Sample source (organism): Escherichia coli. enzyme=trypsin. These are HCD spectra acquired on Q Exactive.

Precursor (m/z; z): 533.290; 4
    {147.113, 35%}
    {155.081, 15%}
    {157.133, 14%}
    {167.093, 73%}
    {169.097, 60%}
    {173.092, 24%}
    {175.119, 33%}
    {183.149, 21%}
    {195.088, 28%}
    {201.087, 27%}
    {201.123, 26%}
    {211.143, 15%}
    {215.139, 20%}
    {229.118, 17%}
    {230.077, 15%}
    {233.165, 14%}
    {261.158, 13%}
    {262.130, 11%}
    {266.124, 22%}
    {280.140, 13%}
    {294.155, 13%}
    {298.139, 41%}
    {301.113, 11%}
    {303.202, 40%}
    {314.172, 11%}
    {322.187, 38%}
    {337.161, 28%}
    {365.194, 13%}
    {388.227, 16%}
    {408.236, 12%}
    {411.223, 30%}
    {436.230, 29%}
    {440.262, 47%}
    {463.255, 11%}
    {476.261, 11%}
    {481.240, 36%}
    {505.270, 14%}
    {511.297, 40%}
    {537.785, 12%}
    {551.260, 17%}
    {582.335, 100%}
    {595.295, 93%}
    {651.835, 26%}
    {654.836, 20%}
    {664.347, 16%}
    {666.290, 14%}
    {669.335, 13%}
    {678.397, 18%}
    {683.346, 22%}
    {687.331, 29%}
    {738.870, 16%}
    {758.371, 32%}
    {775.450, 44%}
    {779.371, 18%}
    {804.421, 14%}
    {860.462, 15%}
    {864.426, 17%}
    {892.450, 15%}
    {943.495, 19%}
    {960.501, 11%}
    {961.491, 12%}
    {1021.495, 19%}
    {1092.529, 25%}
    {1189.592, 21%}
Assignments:
147.113 y1
183.149 a2
211.143 b2
266.124 internal-AHG
280.140 internal-AAH
294.155 internal-HGV
298.139 internal-PAE
303.202 y3
314.172 internal-AEL
337.161 internal-AAHG
365.194 internal-AHGV
411.223 b4
436.230 internal-IQH[+57.0215]
440.262 y4
511.297 y5
537.785 b9^2
551.260 internal-IQH[+57.0215]D
582.335 y6
651.835 b11^2
683.346 y12^2
738.870 y13-NH3^2
860.462 y15^2
943.495 y9
960.501 y17^2
Peptide call: IPAELIQH[+57.0215]DIDFVAAHGVK (prob. 60%); or IPAELIQHD[+57.0215]IDFVAAHGVK (prob. 10%)
Too few site-determining ions to place the modification firmly.